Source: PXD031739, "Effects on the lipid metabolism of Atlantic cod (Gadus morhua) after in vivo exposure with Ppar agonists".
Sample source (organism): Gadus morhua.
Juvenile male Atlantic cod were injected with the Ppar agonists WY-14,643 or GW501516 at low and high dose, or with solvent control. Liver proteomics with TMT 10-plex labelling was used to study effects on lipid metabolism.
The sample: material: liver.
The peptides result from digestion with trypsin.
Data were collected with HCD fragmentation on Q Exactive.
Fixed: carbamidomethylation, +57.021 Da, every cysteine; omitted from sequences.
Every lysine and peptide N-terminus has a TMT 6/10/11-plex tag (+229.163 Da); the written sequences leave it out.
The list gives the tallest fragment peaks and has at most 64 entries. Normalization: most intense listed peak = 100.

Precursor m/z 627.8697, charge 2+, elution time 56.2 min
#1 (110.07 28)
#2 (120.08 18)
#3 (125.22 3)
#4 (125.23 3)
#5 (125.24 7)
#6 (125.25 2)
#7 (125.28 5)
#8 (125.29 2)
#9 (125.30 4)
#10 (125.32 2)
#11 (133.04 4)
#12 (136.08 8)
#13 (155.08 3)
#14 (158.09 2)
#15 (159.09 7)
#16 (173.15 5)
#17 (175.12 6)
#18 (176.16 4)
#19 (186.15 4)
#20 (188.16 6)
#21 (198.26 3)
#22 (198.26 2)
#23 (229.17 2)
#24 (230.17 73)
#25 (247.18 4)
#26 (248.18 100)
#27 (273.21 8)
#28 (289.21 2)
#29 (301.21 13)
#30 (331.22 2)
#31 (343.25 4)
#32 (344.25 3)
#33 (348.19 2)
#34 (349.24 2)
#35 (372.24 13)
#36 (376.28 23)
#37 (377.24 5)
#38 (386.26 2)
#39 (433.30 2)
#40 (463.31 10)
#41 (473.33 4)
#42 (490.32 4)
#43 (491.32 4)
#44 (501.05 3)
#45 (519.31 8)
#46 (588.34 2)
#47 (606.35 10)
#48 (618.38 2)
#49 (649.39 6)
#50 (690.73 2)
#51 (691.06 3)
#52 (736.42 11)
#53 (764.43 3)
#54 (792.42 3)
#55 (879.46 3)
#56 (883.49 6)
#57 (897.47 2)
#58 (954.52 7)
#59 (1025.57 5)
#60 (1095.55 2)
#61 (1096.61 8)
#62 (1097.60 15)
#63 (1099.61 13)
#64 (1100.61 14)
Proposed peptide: AAFSWSK
Confidence in the match: very likely, 90%
Formula: C54[13C]8H93N11[15N]2O14
Calculated mass: 1253.7174 Da
Mass error: +5.9 ppm
Intensity explained: 43%
Bond coverage: 6 of 6
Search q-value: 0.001
Observed mass: 1253.725 Da
Stretches of unproven order: none
Interpreted peaks: 120.08 Imm-F, 159.09 Imm-W, 230.17 cleaved tag, 273.21 a1, 301.21 b1, 344.25 a2, 372.24 b2, 376.28 y1, 463.31 y2, 491.32 a3, 519.31 b3, 588.34 b4-H2O, 606.35 b4, 649.39 y3, 736.42 y4, 764.43 a5, 792.42 b5, 879.46 b6, 883.49 y5, 954.52 y6